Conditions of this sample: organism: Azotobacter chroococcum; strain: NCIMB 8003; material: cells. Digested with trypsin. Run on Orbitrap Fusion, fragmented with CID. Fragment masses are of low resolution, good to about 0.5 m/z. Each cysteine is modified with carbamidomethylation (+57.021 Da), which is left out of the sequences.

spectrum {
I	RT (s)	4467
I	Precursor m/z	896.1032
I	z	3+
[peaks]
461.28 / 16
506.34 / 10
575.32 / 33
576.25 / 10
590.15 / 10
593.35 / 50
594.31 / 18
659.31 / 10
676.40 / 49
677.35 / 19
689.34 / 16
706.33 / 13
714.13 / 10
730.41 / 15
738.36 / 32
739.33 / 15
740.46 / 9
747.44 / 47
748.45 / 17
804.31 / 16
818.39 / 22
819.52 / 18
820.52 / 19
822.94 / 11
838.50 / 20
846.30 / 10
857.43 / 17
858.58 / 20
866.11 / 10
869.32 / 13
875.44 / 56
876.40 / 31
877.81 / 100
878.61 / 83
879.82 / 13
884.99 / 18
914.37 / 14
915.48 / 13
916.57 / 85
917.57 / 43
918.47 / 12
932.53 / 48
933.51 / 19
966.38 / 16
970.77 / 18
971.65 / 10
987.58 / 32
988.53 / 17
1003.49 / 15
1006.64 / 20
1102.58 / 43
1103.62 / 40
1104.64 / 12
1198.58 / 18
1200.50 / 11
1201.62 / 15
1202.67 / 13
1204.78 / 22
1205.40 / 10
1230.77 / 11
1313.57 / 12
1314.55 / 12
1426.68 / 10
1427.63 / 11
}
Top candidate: LM[+15.9949]YEANPMSFIIEQAGGAATNGTQR
Reliability: moderate, 65%
Next best: LMYEANPM[+15.9949]SFIIEQAGGAATNGTQR (very low, 30%)
Localization is not certain.
Precursor neutral mass: 2685.288 Da
What each peak is (top candidate):
y4 461.28
y5 575.32
y5 iso1 576.25
y6-NH3 659.31
y6 676.40
y6 iso1 677.35
b12++ 714.13
y7-NH3 730.41
b6 738.36
b6 iso1 739.33
y7 747.44
y7 iso1 748.45
y8 or b7-NH3 818.39
y9-H2O 857.43
y9 875.44
y9 iso1 876.40
b15++ 877.81
y10 932.53
y10 iso1 933.51
b8 966.38
b18++ 970.77
y11 1003.49
b10 1200.50
y23-H2O++ 1204.78
b11 1313.57
b11 iso1 1314.55
b12 1426.68
b12 iso1 1427.63